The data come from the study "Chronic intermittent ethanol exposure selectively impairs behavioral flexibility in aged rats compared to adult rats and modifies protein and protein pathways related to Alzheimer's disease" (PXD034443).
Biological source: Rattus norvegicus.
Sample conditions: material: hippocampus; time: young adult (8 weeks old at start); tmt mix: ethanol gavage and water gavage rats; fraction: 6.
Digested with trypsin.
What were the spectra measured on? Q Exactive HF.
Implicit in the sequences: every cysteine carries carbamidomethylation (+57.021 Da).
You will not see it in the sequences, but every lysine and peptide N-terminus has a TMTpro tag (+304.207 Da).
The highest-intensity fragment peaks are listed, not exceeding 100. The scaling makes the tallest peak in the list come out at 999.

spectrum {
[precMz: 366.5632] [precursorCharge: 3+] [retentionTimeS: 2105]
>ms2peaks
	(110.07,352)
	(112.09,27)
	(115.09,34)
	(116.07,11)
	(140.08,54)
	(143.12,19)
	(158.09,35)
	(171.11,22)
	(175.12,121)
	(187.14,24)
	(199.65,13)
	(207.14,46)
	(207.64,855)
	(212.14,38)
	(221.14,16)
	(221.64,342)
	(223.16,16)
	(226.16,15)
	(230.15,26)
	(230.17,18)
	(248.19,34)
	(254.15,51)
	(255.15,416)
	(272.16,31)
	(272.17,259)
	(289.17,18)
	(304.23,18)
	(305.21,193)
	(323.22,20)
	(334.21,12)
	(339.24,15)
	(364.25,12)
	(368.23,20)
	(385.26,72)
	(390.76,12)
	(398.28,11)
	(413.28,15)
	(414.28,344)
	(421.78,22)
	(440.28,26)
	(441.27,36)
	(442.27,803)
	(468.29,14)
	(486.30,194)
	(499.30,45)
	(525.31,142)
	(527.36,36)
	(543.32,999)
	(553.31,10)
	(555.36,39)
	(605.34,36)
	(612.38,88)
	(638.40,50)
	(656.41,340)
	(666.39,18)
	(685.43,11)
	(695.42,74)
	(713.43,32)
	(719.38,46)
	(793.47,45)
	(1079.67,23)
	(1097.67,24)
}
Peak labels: 175.12 y1 | 272.17 y2 | 385.26 y3 | 486.30 y4 | 543.32 y5 | 656.41 y6 | 442.27 b1 | 221.64 b1++ | 555.36 b2 | 612.38 b3 | 713.43 b4 | 158.09 y1-NH3 | 255.15 y2-NH3 | 368.23 y3-NH3 | 468.29 y4-H2O | 525.31 y5-H2O | 638.40 y6-H2O | 695.42 b4-H2O | 414.28 a1 | 527.36 a2 | 685.43 a4 | 1097.67 p | 143.12 int. LG-CO | 171.11 int. LG | 254.15 int. LGT-H2O | 272.16 int. LGT | 110.07 immonium H | 112.09 immonium R-NH3 | 305.21 whole tag
Top candidate: HLGTIPR
Confidence in the match: 99%
Lower-ranked matches: none in contention
Elemental formula: C43[13C]7H85N13[15N]2O12
Monoisotopic mass: 1096.6678 Da
Mass error: +0.0 ppm
Intensity explained: 76%
Bonds covered: 6 of 6
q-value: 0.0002
Source protein: Glial fibrillary acidic protein (Gfap, P47819)
Residues: 28-34
Precursor neutral mass: 1096.668 Da